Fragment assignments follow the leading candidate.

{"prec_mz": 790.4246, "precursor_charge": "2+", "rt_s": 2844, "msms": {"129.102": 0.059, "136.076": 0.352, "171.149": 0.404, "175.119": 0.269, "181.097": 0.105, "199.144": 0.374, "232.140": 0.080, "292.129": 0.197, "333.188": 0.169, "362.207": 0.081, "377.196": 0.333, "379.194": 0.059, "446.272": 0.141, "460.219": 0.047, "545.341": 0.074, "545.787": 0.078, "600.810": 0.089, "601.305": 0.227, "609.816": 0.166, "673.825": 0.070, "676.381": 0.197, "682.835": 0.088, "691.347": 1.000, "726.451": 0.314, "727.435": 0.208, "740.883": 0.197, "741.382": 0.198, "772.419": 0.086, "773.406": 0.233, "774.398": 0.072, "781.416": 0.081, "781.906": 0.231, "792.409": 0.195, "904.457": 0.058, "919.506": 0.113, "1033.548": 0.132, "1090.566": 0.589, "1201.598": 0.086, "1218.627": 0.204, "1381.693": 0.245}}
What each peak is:
y1: 175.12
y2: 232.14
y3: 333.19
y4: 446.27
y5: 545.34
y6: 676.38
y8: 919.51
y9: 1033.55
y10: 1090.57
y10++: 545.79
y11: 1218.63
y11++: 609.82
y12: 1381.69
y12++: 691.35
y13++: 740.88
b2: 199.14
b3: 362.21
b8: 904.46
y11-NH3: 1201.60
y11-H2O++: 600.81
y11-NH3++: 601.31
y12-NH3++: 682.84
a2: 171.15
prec-H2O++: 781.42
prec-NH3++: 781.91
YQ internal: 292.13
immonium Y: 136.08
y13++ iso1: 741.38
Putative IDs:
#1 VVYQGNKDMVITGR 90%
PTMs: none | Precursor error: +10.0 ppm | Bond coverage: 12 of 13 | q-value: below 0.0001 | Neutral mass: 1578.835 Da

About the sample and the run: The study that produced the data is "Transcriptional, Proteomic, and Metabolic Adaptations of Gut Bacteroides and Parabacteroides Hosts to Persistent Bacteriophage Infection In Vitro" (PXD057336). The peptides come from proteins digested with trypsin. The mass spectrometer used was Orbitrap Exploris 480, with HCD as the fragmentation method.